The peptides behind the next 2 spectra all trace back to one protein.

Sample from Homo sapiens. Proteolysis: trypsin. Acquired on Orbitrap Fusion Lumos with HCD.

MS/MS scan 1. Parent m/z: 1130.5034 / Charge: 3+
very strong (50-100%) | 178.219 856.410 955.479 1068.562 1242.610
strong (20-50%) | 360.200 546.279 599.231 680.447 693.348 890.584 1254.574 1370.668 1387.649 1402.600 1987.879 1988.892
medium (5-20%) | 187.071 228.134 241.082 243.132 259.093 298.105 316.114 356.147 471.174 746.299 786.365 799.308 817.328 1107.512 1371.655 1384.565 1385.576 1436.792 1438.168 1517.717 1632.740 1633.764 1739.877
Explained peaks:
y3: 360.200
y4: 546.279
y5: 693.348
y6: 856.410
y7: 955.479
y8: 1068.562
y9: 1242.610
y10: 1370.668
b2: 187.071
b3: 316.114
b8: 817.328
b13: 1402.600
b3-H2O: 298.105
b6-H2O: 599.231
b8-H2O: 799.308
b13-NH3: 1385.576
internal EE-H2O: 241.082
internal EE: 259.093
internal PEE: 356.147
internal PEED: 471.174
internal PEEDFQ: 746.299
Hits:
- EGEEATAEAEEKQPEEDFQC[Propionamide]IVYFWQGR [fairly high]

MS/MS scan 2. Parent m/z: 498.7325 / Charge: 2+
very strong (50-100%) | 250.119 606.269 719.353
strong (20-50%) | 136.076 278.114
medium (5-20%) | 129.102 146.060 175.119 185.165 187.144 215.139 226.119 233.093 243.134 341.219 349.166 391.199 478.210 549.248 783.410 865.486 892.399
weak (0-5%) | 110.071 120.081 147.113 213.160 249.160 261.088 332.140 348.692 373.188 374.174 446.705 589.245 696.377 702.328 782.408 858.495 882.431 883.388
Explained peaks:
y1: 175.119
y2: 349.166
y3: 478.210
y4: 549.248
y5: 606.269
y6: 719.353
b2: 278.114
b3: 391.199
y2-NH3: 332.140
y5-NH3: 589.245
y6-NH3: 702.328
b2-NH3: 261.088
b3-H2O: 373.188
b3-NH3: 374.174
a2: 250.119
imm(Y): 136.076
Hits:
- NYLGAEC[Propionamide]R [fairly high]

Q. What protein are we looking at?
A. Protein flightless-1 homolog (FLII, Q13045).

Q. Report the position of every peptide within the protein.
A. NYLGAECR (570-577), EGEEATAEAEEKQPEEDFQCIVYFWQGR (963-990).

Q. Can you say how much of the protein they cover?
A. They account for 36 of the protein's 1269 residues (3%).